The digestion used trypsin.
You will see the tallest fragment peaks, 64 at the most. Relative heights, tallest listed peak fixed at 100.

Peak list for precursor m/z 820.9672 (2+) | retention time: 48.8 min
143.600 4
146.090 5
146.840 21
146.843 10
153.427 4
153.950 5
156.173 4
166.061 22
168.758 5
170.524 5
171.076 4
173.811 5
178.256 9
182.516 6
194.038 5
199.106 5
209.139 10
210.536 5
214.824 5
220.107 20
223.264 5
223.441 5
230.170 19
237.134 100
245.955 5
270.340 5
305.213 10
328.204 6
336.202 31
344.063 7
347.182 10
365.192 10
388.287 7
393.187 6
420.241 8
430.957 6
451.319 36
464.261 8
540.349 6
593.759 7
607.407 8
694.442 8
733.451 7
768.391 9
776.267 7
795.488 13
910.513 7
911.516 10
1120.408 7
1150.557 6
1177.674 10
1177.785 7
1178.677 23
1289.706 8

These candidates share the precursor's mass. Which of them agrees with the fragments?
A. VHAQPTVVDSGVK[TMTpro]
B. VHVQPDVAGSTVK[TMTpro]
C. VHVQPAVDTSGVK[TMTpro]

Answer: C (VHVQPAVDTSGVK[TMTpro]). How many b and y ions match? 4 for A, 6 for B and 9 for C.

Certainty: 0.99
Matched peaks:
451.319,y1
607.407,y3
694.442,y4
795.488,y5
910.513,y6
1177.674,y9
237.134,b2
336.202,b3
464.261,b4
209.139,a2
365.192,int HVQ
305.213,tag ion